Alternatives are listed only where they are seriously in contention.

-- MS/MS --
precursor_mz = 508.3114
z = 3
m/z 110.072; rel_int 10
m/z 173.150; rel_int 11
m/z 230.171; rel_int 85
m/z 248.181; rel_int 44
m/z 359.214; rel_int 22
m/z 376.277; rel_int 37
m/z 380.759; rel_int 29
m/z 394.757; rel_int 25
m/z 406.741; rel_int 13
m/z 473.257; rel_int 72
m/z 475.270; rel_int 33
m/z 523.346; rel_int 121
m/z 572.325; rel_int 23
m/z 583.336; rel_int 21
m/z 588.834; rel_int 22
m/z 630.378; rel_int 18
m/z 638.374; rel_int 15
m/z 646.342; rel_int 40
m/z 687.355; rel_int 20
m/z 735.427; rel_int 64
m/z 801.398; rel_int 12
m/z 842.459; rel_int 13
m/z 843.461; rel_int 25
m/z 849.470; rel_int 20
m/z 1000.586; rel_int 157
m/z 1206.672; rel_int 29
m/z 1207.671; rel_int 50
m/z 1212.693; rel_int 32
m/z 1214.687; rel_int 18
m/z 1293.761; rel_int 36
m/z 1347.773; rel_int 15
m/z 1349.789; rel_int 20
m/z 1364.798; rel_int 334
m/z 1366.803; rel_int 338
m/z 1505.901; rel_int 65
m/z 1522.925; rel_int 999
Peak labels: 376.277 = y1 +K[TMT6plex] | 523.346 = y2 +F | 638.374 = y3 +D | 735.427 = y4 +P | 849.470 = y5 +N | 394.757 = b3^2 +[TMT6plex]-SK[TMT6plex]N | 1000.586 = b5 +PD | 359.214 = y4-H2O^2 | 1522.925 = precursor | 230.171 = tag ion
Leading candidate: [TMT6plex]-SK[TMT6plex]NPDFK[TMT6plex]
Confidence: very strong, 99%
Elemental formula: C61[13C]12H118N13[15N]3O18
Calculated monoisotopic mass: 1521.9124 Da
Precursor error: +0.0 ppm
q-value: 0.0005
Protein match: Spliceosome associated factor 3, U4/U6 recycling protein (Sart3, Q9JLI8)
Protein's organism: Mus musculus
Observed mass: 1521.912 Da

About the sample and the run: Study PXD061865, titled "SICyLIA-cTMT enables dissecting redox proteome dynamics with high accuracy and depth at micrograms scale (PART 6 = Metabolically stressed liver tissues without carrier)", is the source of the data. Sample species: Mus musculus. Digestion of the proteins employed trypsin. Mass spectrometer: Orbitrap Fusion Lumos. Fragments with a clear isotope pattern were recalculated as singly charged ions.